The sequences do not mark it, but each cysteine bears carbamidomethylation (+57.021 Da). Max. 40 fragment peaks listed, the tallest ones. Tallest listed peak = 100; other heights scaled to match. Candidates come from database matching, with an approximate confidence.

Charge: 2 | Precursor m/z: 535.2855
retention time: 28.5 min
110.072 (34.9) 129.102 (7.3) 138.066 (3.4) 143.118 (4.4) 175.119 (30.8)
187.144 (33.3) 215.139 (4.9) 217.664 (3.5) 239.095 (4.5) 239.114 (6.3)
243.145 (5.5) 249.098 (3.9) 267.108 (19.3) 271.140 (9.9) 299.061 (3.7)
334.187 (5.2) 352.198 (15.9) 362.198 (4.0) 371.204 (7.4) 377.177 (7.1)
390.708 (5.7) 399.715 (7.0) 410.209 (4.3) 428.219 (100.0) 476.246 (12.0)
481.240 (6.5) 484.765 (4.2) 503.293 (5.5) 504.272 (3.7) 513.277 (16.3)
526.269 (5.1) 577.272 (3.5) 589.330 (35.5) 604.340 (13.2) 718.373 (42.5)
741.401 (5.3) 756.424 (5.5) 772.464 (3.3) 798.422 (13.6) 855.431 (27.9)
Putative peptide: TIHELVSDR, 0.99
Modifications: none
Elemental formula: C45H76N14O16
Calculated mass: 1068.5564 Da
Precursor mass error: +0.1 ppm
Explained intensity: 73%
Protein's organism: Phaffia rhodozyma
Neutral mass: 1068.556 Da
Residues the ladder does not order: S7-D8
Fragment assignments:
| m/z | ion |
|---|---|
| 110.072 | imm. H |
| 175.119 | y1+ |
| 187.144 | a2+ |
| 215.139 | b2+ |
| 239.114 | int. HE-CO |
| 249.098 | int. HE-H2O |
| 267.108 | int. HE |
| 334.187 | b3-H2O+ |
| 352.198 | b3+ |
| 377.177 | y3+ |
| 428.219 | y7++ |
| 476.246 | y4+ |
| 481.240 | b4+ |
| 484.765 | y8++ |
| 589.330 | y5+ |
| 718.373 | y6+ |
| 855.431 | y7+ |

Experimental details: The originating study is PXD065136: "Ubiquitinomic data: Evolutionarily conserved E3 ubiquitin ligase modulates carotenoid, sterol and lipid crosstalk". Sampled organism(s): Phaffia rhodozyma. Conditions of this sample: strain: CBS 6938; genotype: wild type; material: cells; time: 12 h culture; extract: K-ε-GG ubiquitin remnant peptide enrichment. Digestion of the proteins employed trypsin. Fragmentation: HCD; instrument: Q Exactive HF-X.